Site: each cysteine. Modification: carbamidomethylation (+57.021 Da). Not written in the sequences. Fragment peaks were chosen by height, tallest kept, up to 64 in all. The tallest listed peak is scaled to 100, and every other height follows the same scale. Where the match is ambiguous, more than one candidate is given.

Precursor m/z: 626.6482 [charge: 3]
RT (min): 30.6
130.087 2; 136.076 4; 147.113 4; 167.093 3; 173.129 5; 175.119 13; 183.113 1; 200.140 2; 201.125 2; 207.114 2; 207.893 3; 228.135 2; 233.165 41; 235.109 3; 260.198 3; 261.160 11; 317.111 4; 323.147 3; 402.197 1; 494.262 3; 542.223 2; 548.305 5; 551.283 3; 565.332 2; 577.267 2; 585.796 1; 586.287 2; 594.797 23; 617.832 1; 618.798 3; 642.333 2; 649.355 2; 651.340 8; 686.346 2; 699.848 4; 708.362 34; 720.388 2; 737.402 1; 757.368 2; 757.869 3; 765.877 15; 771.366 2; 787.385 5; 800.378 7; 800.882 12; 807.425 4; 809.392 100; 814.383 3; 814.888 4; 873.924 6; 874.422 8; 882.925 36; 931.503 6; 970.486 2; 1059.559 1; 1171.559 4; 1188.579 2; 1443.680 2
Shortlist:
- IFSDNIANYSATSYRR (prob. 0.90)
Modified residues: none
Explained intensity: 79%
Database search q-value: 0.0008
Peaks accounted for:
130.087 2 (?); 136.076 4 (Imm-Y); 147.113 4 (?); 167.093 3 (?); 173.129 5 (?); 175.119 13 (y1); 183.113 1 (?); 200.140 2 (int NI-CO); 201.125 2 (?); 207.114 2 (int FS-CO); 207.893 3 (?); 228.135 2 (int NI); 233.165 41 (a2); 235.109 3 (int FS); 260.198 3 (?); 261.160 11 (b2); 317.111 4 (int SDN); 323.147 3 (?); 402.197 1 (?); 494.262 3 (?); 542.223 2 (?); 548.305 5 (?); 551.283 3 (?); 565.332 2 (?); 577.267 2 (b5); 585.796 1 (y10-H2O^2); 586.287 2 (y10-NH3^2); 594.797 23 (y10^2); 617.832 1 (?); 618.798 3 (?); 642.333 2 (y11-H2O^2); 649.355 2 (?); 651.340 8 (y11^2); 686.346 2 (?); 699.848 4 (y12-NH3^2); 708.362 34 (y12^2); 720.388 2 (?); 737.402 1 (?); 757.368 2 (y13-NH3^2); 757.869 3 (y13-NH3^2 13C); 765.877 15 (y13^2); 771.366 2 (?); 787.385 5 (?); 800.378 7 (?); 800.882 12 (y14-NH3^2); 807.425 4 (?); 809.392 100 (y14^2); 814.383 3 (?); 814.888 4 (?); 873.924 6 (y15-H2O^2); 874.422 8 (y15-NH3^2); 882.925 36 (y15^2); 931.503 6 (?); 970.486 2 (?); 1059.559 1 (?); 1171.559 4 (y10-NH3); 1188.579 2 (y10); 1443.680 2 (?)

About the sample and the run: Source species: Burkholderia sp. H5.7(2011). Conditions of this sample: strain: SRS-46; genome: SAMN08567954; material: cells; treatment: uranyl nitrate; dose: 1000 µM uranium; time: 1 day; medium: 4 M medium with 0.04% yeast extract. Digestion: trypsin. The mass spectrometer was Q Exactive.